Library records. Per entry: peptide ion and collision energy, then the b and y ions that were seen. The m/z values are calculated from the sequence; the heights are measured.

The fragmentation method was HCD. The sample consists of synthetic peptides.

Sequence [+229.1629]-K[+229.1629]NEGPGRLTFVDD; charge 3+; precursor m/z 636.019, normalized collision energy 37
134.045 / 34 y1
249.072 / 73 y2
294.218 / 40 b1++
348.140 / 9 y3
351.239 / 39 b2++
415.760 / 100 b3++
444.271 / 64 b4++
492.798 / 4 b5++
521.308 / 31 b6++
587.428 / 7 b1
599.359 / 12 b7++
655.901 / 3 b8++
706.425 / 16 b9++
779.959 / 21 b10++
829.493 / 6 b11++
830.514 / 6 b3
865.441 / 6 y7
887.007 / 3 b12++
887.535 / 9 b4
1019.516 / 10 y9
1076.537 / 24 y10
1205.580 / 4 y11
1319.623 / 7 y12

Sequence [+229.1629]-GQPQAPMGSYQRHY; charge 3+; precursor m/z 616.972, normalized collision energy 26
182.081 / 4 y1
319.140 / 3 y2
383.685 / 2 y5++
415.250 / 43 b2
427.201 / 2 y6++
455.712 / 7 y7++
475.241 / 4 y3
521.232 / 2 y8++
569.759 / 100 y9++
603.300 / 6 y4
605.277 / 21 y10++
640.362 / 30 b4
711.399 / 63 b5
717.833 / 3 y12++
765.888 / 5 b12++
766.363 / 7 y5
834.417 / 4 b13++
853.395 / 5 y6
910.417 / 15 y7
939.492 / 1 b7
1041.457 / 6 y8
1138.510 / 31 y9
1209.547 / 5 y10

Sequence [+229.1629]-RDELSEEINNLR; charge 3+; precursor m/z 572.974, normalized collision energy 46
175.119 / 100 y1
193.639 / 23 b1++
251.153 / 93 b2++
288.203 / 18 y2
315.674 / 67 b3++
372.216 / 10 b4++
386.271 / 9 b1
402.246 / 21 y3
415.732 / 21 b5++
480.253 / 51 b6++
501.298 / 16 b2
516.289 / 46 y4
544.291 / 5 y9++
544.775 / 75 b7++
601.317 / 9 b8++
629.373 / 33 y5
658.338 / 9 b9++
743.425 / 5 b4
758.416 / 21 y6
771.902 / 1 b11++
830.457 / 5 b5
887.458 / 10 y7
959.500 / 12 b6
974.490 / 13 y8
1087.574 / 5 y9
1088.542 / 17 b7
1216.617 / 2 y10
1331.644 / 1 y11

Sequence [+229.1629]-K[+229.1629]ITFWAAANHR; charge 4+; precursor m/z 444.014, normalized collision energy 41
156.593 / 2 y2++
175.119 / 34 y1
213.614 / 2 y3++
249.133 / 4 y4++
284.651 / 3 y5++
294.218 / 19 b1++
312.178 / 12 y2
350.760 / 29 b2++
401.284 / 100 b3++
426.221 / 17 y3
474.818 / 54 b4++
497.258 / 31 y4
567.857 / 15 b5++
568.295 / 35 y5
587.428 / 5 b1
603.376 / 8 b6++
638.895 / 1 b7++
639.332 / 21 y6
700.512 / 3 b2
801.560 / 6 b3
825.411 / 2 y7
948.628 / 5 b4

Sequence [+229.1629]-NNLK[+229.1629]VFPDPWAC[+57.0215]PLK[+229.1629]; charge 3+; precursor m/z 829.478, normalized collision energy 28
373.725 / 1 y4++
376.276 / 3 y1
464.803 / 2 b4++
514.337 / 7 b5++
550.810 / 4 y7++
586.413 / 13 y3
587.871 / 22 b6++
636.397 / 1 b7++
656.850 / 3 y9++
693.911 / 100 b8++
730.384 / 1 y10++
742.437 / 1 b9++
746.443 / 7 y4
817.480 / 6 y5
835.477 / 5 b10++
870.995 / 5 b11++
951.011 / 4 b12++
1027.666 / 1 b5
1100.612 / 19 y7
1174.735 / 2 b6
1312.692 / 2 y9
1386.815 / 1 b8

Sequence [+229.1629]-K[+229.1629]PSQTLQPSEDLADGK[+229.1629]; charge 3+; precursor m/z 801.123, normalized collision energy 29
294.218 / 4 b1++
376.276 / 7 y1
386.260 / 1 b3++
433.297 / 52 y2
450.289 / 10 b4++
500.813 / 35 b5++
548.324 / 26 y3
557.355 / 40 b6++
580.803 / 15 y9++
587.428 / 25 b1
619.361 / 30 y4
621.385 / 100 b7++
669.911 / 1 b8++
713.427 / 6 b9++
732.445 / 18 y5
771.513 / 1 b3
777.948 / 5 b10++
835.462 / 17 b11++
847.472 / 14 y6
892.004 / 5 b12++
899.571 / 4 b4
927.522 / 3 b13++
976.515 / 9 y7
985.036 / 5 b14++
1000.619 / 8 b5
1063.547 / 10 y8
1113.703 / 14 b6
1160.600 / 62 y9
1241.762 / 25 b7
1288.658 / 3 y10
1401.742 / 2 y11
1814.933 / 1 y15